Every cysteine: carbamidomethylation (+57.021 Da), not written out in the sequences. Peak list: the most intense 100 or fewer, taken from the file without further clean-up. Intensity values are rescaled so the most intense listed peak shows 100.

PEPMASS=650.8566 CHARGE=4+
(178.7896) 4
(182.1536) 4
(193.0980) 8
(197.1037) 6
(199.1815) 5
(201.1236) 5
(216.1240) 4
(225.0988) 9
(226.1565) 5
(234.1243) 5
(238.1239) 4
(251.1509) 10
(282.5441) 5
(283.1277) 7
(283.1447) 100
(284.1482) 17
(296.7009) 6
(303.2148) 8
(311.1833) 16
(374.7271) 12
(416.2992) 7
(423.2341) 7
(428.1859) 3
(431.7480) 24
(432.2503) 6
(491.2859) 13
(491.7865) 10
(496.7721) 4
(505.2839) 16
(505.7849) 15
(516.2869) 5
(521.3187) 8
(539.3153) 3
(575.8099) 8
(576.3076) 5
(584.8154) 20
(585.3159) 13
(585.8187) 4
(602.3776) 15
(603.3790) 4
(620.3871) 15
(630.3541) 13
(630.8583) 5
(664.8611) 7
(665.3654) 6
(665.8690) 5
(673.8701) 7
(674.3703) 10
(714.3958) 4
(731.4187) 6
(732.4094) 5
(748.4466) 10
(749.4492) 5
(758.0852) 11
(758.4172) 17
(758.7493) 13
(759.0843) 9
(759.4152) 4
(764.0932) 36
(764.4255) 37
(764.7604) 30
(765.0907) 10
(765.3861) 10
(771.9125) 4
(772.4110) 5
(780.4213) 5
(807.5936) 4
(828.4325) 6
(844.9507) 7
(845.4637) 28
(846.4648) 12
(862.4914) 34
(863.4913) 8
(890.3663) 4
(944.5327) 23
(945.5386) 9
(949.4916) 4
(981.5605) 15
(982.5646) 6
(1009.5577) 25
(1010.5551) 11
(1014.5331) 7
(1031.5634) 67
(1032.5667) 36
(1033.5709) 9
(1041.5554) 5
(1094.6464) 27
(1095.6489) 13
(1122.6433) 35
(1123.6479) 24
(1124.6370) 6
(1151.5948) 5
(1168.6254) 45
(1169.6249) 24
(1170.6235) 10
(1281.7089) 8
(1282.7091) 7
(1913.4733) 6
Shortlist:
  YFPGRPLVQNFLHSVNEWLKR (99%)
Mods: none
Formula: C123H182N34O29
Calculated mass: 2599.3812 Da
Error: +6.2 ppm
Share of listed intensity explained: 57%
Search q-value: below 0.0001
From protein: Sulfhydryl oxidase 1 (QSOX1, O00391)
Protein positions: 340-360
Taxon: Homo sapiens
Identified fragments:
197.10 → HS-CO internal
225.10 → HS internal
251.15 → LH internal
283.14 → a2
284.15 → a2 isotope
303.21 → y2
311.18 → PGR internal
416.30 → y3
423.23 → y6++
516.29 → y8++
521.32 → PGRPL internal
575.81 → y9-H2O++
576.31 → y9-H2O++ isotope
584.82 → y9++
585.32 → y9++ isotope
585.82 → y9++ 2nd isotope
602.38 → y4
603.38 → y4 isotope
620.39 → PGRPLV internal
714.40 → y5-NH3
731.42 → y5
764.09 → y19+++
764.43 → y19+++ isotope
764.76 → y19+++ 2nd isotope
765.09 → y19+++ 3rd isotope
771.91 → y12++
772.41 → y12++ isotope
828.43 → y6-NH3
845.46 → y6
846.46 → y6 isotope
944.53 → y7
945.54 → y7 isotope
1014.53 → y8-NH3
1031.56 → y8
1032.57 → y8 isotope
1033.57 → y8 2nd isotope
1041.56 → b9-NH3
1151.59 → y9-NH3
1168.63 → y9
1169.62 → y9 isotope
1170.62 → y9 2nd isotope
1281.71 → y10
1282.71 → y10 isotope

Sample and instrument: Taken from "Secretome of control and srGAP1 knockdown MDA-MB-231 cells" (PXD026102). The biological source of the sample is Homo sapiens. Protein cleavage by trypsin. For these measurements the instrument was Q Exactive HF.